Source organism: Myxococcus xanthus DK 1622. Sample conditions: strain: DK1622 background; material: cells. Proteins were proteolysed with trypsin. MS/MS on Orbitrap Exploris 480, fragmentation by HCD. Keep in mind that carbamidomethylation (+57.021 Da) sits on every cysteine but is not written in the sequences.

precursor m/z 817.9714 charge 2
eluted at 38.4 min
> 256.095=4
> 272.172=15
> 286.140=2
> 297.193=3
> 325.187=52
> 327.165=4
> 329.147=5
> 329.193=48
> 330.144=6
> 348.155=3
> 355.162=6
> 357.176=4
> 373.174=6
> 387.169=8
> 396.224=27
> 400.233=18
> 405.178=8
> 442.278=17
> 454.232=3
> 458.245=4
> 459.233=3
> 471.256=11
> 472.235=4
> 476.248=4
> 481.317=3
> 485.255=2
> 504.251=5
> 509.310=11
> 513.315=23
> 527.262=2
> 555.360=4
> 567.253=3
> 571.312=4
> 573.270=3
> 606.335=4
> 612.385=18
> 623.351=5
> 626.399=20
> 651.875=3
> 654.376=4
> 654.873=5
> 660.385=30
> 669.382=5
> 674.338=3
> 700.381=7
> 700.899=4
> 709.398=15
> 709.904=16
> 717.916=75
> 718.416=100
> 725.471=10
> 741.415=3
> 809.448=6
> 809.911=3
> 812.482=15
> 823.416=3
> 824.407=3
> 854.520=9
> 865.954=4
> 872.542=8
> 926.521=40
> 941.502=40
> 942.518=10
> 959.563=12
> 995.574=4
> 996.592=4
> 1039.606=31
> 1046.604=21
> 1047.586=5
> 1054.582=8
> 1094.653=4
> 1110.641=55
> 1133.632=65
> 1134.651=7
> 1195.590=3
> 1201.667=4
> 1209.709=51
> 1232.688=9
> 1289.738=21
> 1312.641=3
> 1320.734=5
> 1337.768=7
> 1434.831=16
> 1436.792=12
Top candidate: TVPQVAINWLLQRP 0.99
Modified residues: none
Chemical formula: C76H123N21O19
Theoretical neutral mass: 1633.9304 Da
Error: -1.3 ppm
Bond coverage: 11 of 13
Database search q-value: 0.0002
Protein match: Oxidoreductase, aldo/keto reductase family (MXAN_7043, Q1CWR7)
Residues: 272-285
Species: Myxococcus xanthus
Cleavage: one end was not made by the enzyme
Order not fixed by the main ion series: T1-V2, R13-P14
Interpreted peaks: 272.172 [y2], 325.187 [int VPQ], 396.224 [int PQVA], 400.233 [y3], 485.255 [int AINW], 509.310 [int PQVAI], 513.315 [y4], 623.351 [int PQVAIN], 626.399 [y5], 669.382 [y11^2], 709.398 [y12-NH3^2], 709.904 [y12-NH3^2 isotope], 717.916 [y12^2], 718.416 [y12^2 isotope], 812.482 [y6], 926.521 [y7], 1039.606 [y8], 1110.641 [y9], 1209.709 [y10], 1320.734 [y11-NH3], 1337.768 [y11], 1434.831 [y12]